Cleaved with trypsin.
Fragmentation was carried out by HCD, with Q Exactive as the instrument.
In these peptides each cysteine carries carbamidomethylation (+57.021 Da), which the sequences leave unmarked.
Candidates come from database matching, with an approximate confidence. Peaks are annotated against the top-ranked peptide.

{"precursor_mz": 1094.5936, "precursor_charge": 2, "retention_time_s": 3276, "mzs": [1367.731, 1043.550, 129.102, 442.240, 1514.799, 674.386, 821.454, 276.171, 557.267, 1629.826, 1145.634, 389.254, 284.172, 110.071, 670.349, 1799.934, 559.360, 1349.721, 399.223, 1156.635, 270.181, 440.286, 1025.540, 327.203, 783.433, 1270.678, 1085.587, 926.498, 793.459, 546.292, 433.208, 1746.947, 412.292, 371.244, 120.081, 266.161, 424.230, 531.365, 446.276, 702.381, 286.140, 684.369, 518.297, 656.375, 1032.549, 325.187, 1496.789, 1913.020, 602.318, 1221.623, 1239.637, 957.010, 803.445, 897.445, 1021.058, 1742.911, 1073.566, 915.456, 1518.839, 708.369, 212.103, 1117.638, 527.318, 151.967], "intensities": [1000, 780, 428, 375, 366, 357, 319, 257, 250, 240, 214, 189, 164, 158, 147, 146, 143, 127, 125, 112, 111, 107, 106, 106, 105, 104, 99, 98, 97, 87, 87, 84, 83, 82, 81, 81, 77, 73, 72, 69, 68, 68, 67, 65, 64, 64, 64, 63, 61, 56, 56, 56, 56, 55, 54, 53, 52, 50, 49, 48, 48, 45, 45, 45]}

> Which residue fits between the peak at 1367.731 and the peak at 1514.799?
The gap comes to 147.068. The residue that fits is phenylalanine (F), residue mass 147.068.

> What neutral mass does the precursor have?
2187.173 Da, i.e. (m/z − 1.00728) × 2.

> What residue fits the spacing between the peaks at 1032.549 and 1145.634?
Observed difference: 113.085. Matching residue: leucine or isoleucine (L/I). Residue mass: 113.084.

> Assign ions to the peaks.
y2: 284.172
y4: 442.240
y5: 557.267
y6: 670.349
y7: 783.433
y9: 1043.550
y10: 1156.635
y11: 1270.678
y12: 1367.731
y12++: 684.369
y13: 1514.799
y14: 1629.826
y15: 1742.911
y16: 1799.934
y17: 1913.020
y17++: 957.010
y18++: 1021.058
b2: 276.171
b3: 389.254
b4: 446.276
b5: 559.360
b6: 674.386
b7: 821.454
b9: 1032.549
b10: 1145.634
b13: 1518.839
b15: 1746.947
y1-H2O: 129.102
y2-H2O: 266.161
y4-H2O: 424.230
y9-H2O: 1025.540
y12-H2O: 1349.721
y13-H2O: 1496.789
b3-H2O: 371.244
b6-H2O: 656.375
b7-H2O: 803.445
a5: 531.365
a7: 793.459
a10: 1117.638
precursor-H2O++: 1085.587
int(PN): 212.103
int(GLD): 286.140
int(PNL): 325.187
int(LGLD): 399.223
int(KLGL): 412.292
int(GLDF): 433.208
int(PYLID): 602.318
H immonium: 110.071
F immonium: 120.081

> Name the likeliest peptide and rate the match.
FKLGLDFPNLPYLIDGTHK
How sure: 99%

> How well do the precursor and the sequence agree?
Theoretical m/z = 1094.5937, thus error = -0.1 ppm.